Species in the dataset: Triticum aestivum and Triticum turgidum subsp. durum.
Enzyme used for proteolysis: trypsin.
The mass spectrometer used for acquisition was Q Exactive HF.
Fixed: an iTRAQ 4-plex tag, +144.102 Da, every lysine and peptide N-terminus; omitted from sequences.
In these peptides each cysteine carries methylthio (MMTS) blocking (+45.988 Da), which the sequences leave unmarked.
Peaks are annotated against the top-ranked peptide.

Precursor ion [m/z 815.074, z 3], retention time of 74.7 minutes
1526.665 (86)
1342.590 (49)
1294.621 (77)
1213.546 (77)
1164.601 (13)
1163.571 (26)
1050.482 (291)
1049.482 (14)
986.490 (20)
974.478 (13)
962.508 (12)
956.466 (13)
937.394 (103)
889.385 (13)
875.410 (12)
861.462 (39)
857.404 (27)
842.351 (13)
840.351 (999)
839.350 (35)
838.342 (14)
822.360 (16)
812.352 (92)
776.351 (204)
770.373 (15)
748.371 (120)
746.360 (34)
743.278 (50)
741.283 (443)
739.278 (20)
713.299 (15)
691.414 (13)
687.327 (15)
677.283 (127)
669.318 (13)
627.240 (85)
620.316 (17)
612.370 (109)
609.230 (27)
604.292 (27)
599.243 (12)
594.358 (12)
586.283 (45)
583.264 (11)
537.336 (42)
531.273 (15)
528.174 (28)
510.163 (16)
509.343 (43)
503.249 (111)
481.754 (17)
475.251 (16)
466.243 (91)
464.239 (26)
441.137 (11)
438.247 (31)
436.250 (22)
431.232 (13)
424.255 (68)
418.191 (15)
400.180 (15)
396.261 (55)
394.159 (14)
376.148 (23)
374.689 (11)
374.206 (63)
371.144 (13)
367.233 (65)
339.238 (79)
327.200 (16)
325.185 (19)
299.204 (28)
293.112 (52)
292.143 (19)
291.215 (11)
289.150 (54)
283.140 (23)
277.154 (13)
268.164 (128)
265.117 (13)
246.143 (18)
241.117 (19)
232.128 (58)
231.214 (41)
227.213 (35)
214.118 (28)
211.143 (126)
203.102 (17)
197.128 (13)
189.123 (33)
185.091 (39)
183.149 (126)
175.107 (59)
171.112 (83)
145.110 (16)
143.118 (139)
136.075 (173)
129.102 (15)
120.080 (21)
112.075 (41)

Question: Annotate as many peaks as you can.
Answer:
y2: 189.123
y3: 246.143
y7: 612.370
b1: 292.143
b2: 441.137
b3: 528.174
b4: 627.240
b5: 741.283
b6: 840.351
b7: 937.394
b8: 1050.482
b9: 1213.546
b10: 1342.590
y2-H2O: 171.112
y4-H2O: 327.200
b3-H2O: 510.163
b4-H2O: 609.230
b5-CH4SO: 677.283
b6-CH4SO: 776.351
b8-CH4SO: 986.490
b12-H2O: 1526.665
a4: 599.243
a6: 812.352
TT-CO internal: 175.107
PL-CO internal: 183.149
TT-H2O internal: 185.091
VP internal: 197.128
TT internal: 203.102
PL internal: 211.143
VN internal: 214.118
YE-CO internal: 265.117
PLG internal: 268.164
LY internal: 277.154
YE internal: 293.112
VPLG internal: 367.233
PLY internal: 374.206
YET-H2O internal: 376.148
YET internal: 394.159
NVPL internal: 424.255
PLYE internal: 503.249
PLGVGI internal: 537.336
PLYET internal: 604.292
immonium Y: 136.075
whole tag: 145.110

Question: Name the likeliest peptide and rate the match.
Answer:
1. M(ox)CSVNVPLYETTTSVPLGVGIG (almost certain)

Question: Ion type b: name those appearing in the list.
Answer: b1, b2, b3, b4, b5, b6, b7, b8, b9 and b10.